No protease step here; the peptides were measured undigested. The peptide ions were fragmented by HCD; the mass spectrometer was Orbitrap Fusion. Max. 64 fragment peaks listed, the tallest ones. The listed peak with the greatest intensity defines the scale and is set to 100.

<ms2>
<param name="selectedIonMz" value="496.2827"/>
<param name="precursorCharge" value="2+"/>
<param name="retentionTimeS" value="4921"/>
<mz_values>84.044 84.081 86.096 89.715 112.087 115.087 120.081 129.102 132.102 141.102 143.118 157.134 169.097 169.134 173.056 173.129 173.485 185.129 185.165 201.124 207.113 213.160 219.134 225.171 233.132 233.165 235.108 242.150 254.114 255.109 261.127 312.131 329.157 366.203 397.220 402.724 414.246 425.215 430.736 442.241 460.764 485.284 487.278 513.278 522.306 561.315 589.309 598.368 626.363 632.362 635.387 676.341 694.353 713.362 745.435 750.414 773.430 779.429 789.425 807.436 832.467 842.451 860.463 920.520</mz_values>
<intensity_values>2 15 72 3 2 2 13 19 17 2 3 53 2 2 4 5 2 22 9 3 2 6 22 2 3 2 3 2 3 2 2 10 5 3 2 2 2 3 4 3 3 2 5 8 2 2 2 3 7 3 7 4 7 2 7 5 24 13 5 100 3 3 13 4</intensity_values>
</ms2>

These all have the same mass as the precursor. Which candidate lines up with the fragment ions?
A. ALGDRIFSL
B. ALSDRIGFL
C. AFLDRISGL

Candidate A.

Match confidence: high
Ions assigned:
  132.102 y1
  219.134 y2
  366.203 y3
  635.387 y5
  750.414 y6
  807.436 y7
  920.520 y8
  460.764 y8²⁺
  185.129 b2
  242.150 b3
  513.278 b5
  626.363 b6
  773.430 b7
  860.463 b8
  430.736 b8²⁺
  201.124 y2-H2O
  789.425 y7-H2O
  842.451 b8-H2O
  157.134 a2
  485.284 a5
  598.368 a6
  745.435 a7
  832.467 a8
  487.278 parent-H2O²⁺
  173.056 internal GD
  207.113 internal FS-CO
  235.108 internal FS
  329.157 internal GDR
  442.241 internal LGDR
  86.096 Imm-L/I
  112.087 Imm-R-NH3
  120.081 Imm-F